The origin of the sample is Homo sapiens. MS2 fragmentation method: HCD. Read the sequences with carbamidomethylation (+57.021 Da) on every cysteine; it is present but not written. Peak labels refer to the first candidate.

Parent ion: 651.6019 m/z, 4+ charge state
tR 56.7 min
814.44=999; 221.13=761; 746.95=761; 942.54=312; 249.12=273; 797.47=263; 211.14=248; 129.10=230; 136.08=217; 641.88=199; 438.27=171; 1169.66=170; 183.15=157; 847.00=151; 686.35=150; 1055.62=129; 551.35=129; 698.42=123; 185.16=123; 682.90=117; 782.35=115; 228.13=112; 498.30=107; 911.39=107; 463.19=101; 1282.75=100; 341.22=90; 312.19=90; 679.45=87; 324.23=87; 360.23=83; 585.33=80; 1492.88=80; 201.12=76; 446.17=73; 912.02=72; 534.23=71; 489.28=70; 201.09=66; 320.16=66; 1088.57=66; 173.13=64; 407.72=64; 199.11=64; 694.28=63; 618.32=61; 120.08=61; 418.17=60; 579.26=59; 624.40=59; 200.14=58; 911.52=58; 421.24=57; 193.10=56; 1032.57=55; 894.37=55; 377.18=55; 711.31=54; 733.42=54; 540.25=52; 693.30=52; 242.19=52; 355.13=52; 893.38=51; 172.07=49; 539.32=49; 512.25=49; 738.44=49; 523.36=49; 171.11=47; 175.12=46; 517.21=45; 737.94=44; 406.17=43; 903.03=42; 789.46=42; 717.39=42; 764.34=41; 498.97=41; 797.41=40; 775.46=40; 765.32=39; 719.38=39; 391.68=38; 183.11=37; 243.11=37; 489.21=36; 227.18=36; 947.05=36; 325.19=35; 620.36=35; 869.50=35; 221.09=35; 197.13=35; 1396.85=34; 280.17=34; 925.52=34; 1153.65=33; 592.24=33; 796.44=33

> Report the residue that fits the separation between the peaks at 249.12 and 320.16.
They sit 71.04 apart, and that matches alanine (A) (residue mass 71.04).

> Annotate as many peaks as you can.
360.23 = y3 | 489.28 = y4 | 618.32 = y5 | 717.39 = y6 | 814.44 = y7 | 407.72 = y7^2 | 942.54 = y8 | 1055.62 = y9 | 1169.66 = y10 | 585.33 = y10^2 | 1282.75 = y11 | 641.88 = y11^2 | 698.42 = y12^2 | 1492.88 = y13 | 746.95 = y13^2 | 498.30 = y13^3 | 797.47 = y14^2 | 847.00 = y15^2 | 911.52 = y16^2 | 947.05 = y17^2 | 1032.57 = y19^2 | 249.12 = b2 | 320.16 = b3 | 377.18 = b4 | 540.25 = b5 | 711.31 = b7 | 782.35 = b8 | 911.39 = b9 | 129.10 = y1-H2O | 797.41 = y7-NH3 | 925.52 = y8-NH3 | 737.94 = y13-H2O^2 | 738.44 = y13-NH3^2 | 579.26 = b6-H2O | 693.30 = b7-H2O | 694.28 = b7-NH3 | 764.34 = b8-H2O | 765.32 = b8-NH3 | 893.38 = b9-H2O | 894.37 = b9-NH3 | 221.13 = a2 | 512.25 = a5 | 171.11 = internal TP-CO | 172.07 = internal GN | 173.13 = internal VT-CO | 183.11 = internal VT-H2O | 183.15 = internal PL-CO | 193.10 = internal GY-CO | 197.13 = internal PV | 199.11 = internal TP | 200.14 = internal LN-CO | 201.09 = internal AE | 201.12 = internal VT | 211.14 = internal PL | 221.09 = internal GY | 227.18 = internal LL | 228.13 = internal LN | 242.19 = internal LK | 243.11 = internal GNA | 312.19 = internal TPL | 324.23 = internal PLL | 341.22 = internal LLN | 406.17 = internal YGNA | 438.27 = internal PLLN | 551.35 = internal PLLNL | 679.45 = internal PLLNLK | 120.08 = immonium F | 136.08 = immonium Y | 912.02 = y16^2 isotope

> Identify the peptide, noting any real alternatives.
TFAGYGNAEVTPLLNLKPVEEGRK (secure)

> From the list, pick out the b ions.
b2, b3, b4, b5, b7, b8 and b9.

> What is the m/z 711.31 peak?
The identity of the m/z 711.31 peak is b7: the first 7 residues (TFAGYGN), charge 1+.

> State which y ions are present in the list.
y3, y4, y5, y6, y7, y8, y9, y10, y11, y12, y13, y14, y15, y16, y17 and y19.